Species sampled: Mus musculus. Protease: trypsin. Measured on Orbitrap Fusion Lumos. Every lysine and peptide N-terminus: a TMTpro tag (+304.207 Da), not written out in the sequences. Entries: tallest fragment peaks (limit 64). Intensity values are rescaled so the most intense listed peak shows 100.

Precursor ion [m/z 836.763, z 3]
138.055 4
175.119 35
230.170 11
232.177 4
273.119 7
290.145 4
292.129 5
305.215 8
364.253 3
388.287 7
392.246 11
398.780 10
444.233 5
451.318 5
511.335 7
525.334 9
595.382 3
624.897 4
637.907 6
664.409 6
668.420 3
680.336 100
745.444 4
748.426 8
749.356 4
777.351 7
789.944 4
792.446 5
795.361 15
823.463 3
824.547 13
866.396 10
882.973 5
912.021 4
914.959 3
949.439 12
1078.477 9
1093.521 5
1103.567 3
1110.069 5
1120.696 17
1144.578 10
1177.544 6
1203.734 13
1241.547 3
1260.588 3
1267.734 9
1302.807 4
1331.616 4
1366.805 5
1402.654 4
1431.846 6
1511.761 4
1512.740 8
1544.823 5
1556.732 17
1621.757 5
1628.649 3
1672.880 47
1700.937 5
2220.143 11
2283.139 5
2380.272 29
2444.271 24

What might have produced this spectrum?
1. SKPGAAM(+15.99)VEM(+15.99)ADGYAVDR - 99%

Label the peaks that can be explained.
y6	680.336
y1	175.119
b6	1120.696
y7	795.361
b7-CH4SO	1203.734
b2	824.547
y9-CH4SO	949.439
b1	392.246
y8	866.396
b5 2+	525.334
y10-CH4SO	1078.477
b7	1267.734
cleaved tag	305.215
b9 2+	748.426
y7-H2O	777.351
y2-NH3	273.119
b9-CH4SO	1431.846
y11-CH4SO	1177.544
b8	1366.805
b16 2+	1110.069
int. GYA	292.129
b8-CH4SO	1302.807
y2	290.145
a1	364.253
y11	1241.547

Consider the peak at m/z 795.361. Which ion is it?
That's y7 at m/z 795.361, in other words the last 7 residues (DGYAVDR), charge 1+.

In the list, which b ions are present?
b1, b2, b5, b6, b7, b8, b9 and b16.

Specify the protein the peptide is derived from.
Heterogeneous nuclear ribonucleoprotein L (Hnrnpl, Q8R081), residues 414 to 431.